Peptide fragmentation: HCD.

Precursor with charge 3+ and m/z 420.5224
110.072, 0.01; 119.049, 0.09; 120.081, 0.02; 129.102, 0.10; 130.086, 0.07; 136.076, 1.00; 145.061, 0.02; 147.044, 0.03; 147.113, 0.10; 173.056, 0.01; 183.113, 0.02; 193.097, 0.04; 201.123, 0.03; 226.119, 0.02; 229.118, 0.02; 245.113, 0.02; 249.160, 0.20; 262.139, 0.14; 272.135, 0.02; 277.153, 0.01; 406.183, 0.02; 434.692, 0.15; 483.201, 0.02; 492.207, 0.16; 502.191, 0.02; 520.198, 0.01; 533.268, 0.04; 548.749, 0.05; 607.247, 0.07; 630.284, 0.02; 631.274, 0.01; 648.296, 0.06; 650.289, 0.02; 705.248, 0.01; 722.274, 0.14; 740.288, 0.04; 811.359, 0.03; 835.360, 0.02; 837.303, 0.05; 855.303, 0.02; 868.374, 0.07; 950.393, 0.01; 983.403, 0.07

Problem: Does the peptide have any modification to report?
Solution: No.

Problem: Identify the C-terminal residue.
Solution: Lysine, K.

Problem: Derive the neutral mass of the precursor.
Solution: Using (m/z − 1.00728) × 3, the mass is 1258.545 Da.

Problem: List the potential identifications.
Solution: YLDGYDRDDK [99%]

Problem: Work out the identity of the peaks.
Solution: 129.102 [y1-H2O+] | 130.086 [y1-NH3+] | 136.076 [immonium Y] | 145.061 [int(DG-CO)] | 147.113 [y1+] | 173.056 [int(DG)] | 201.123 [int(LD-CO)] | 229.118 [int(LD)] | 245.113 [y2-NH3+] | 249.160 [a2+] | 262.139 [y2+] | 272.135 [int(DR)] | 277.153 [b2+] | 406.183 [y6++] | 434.692 [y7++] | 483.201 [y8-H2O++] | 492.207 [y8++] | 502.191 [int(DRDD)] | 533.268 [y4+] | 548.749 [y9++] | 630.284 [y5-H2O+] | 631.274 [y5-NH3+] | 648.296 [y5+] | 811.359 [y6+] | 868.374 [y7+] | 983.403 [y8+]

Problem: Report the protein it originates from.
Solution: Acidic leucine-rich nuclear phosphoprotein 32 family member A (ANP32A, P39687), residues 144 to 153.

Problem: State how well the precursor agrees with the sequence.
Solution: Against the calculated m/z of 420.5228, the error is -1.0 ppm.